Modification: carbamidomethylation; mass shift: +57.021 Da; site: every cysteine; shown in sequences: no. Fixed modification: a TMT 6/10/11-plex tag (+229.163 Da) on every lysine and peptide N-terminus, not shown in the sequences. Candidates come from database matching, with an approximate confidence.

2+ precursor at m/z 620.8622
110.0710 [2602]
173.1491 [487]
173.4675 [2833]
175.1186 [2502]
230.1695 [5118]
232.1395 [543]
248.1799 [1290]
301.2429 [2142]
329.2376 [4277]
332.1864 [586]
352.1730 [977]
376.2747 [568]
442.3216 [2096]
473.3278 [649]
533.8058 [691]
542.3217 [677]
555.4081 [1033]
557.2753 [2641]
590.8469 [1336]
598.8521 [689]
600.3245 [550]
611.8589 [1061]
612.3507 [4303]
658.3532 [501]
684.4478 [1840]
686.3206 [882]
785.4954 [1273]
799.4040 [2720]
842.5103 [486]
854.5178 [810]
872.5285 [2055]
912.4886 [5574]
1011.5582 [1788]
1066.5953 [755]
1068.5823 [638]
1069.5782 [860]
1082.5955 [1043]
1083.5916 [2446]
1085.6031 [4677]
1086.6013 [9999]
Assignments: y1 +R (175.1186); y2 +G (232.1395); y5 +TSH (557.2753); y6 +E (686.3206); y7 +L (799.4040); y8 +I (912.4886); b1 +V (329.2376); b2 +I (442.3216); b3 +L (555.4081); b4 +E (684.4478); b5 +T (785.4954); b6 +S (872.5285); b8 2+ +HG (533.8058); y3-NH3 (352.1730); b6-H2O (854.5178); a1 (301.2429); precursor-H2O 2+ (611.8589); precursor-NH3 2+ (612.3507); imm. H (110.0710); cleaved tag (230.1695)
Candidate sequences:
  VILETSHGR [0.99]
Chemical formula: C51[13C]4H94N15[15N]O16
Mass error: -3.2 ppm
Intensity explained: 58%
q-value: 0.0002
Organism: Chaetomium thermophilum
Precursor neutral mass: 1239.710 Da

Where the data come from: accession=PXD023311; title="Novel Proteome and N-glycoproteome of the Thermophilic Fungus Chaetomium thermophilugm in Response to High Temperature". Source organism: Thermochaetoides thermophila. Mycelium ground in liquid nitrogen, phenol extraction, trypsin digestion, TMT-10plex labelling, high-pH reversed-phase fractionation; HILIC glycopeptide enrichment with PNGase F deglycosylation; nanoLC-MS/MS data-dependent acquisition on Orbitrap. Experimental condition: strain: CGMCC 3.17990; material: mycelium; medium: CCM medium; time: 3 days growth; temperature: 30, 50 and 55 °C mixed in one TMT set; fraction: 9. Cleaved with trypsin. The instrument in this experiment was Q Exactive Plus; ions were fragmented by HCD.